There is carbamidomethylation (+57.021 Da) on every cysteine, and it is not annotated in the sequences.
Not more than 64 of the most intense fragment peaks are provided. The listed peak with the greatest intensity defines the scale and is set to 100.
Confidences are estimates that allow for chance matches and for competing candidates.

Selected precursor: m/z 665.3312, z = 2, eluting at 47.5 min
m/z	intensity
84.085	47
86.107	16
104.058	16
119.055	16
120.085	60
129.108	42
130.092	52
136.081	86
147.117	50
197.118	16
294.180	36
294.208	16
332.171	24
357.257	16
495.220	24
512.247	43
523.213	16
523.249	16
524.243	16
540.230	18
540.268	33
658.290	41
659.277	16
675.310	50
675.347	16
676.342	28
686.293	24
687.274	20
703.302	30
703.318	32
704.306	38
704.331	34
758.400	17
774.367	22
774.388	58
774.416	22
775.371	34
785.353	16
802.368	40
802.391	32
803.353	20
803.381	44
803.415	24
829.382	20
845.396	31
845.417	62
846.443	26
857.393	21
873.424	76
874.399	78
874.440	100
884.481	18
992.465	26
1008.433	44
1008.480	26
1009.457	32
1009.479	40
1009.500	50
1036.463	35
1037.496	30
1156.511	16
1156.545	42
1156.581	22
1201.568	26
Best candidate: RGYYYVAYFK [99%]
Modifications: none
Intensity explained: 22%
Cleavages seen: 6 of 9
Source protein: Small ribosomal subunit protein bS6 (rpsF, P56013)
Identified fragments: 873.424 -> b(7) | 774.388 -> a(6) | 147.117 -> y(1) | 1156.545 -> y(9)-17 | 294.180 -> y(2) | 1036.463 -> b(8) | 540.268 -> b(4) | 703.318 -> b(5) | 802.391 -> b(6) | 1008.480 -> a(8) | 686.293 -> b(5)-17 | 785.353 -> b(6)-17

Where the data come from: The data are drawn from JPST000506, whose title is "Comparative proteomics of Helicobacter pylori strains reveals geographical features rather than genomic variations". Conditions of this sample: organism: Helicobacter pylori. Proteins were digested with trypsin.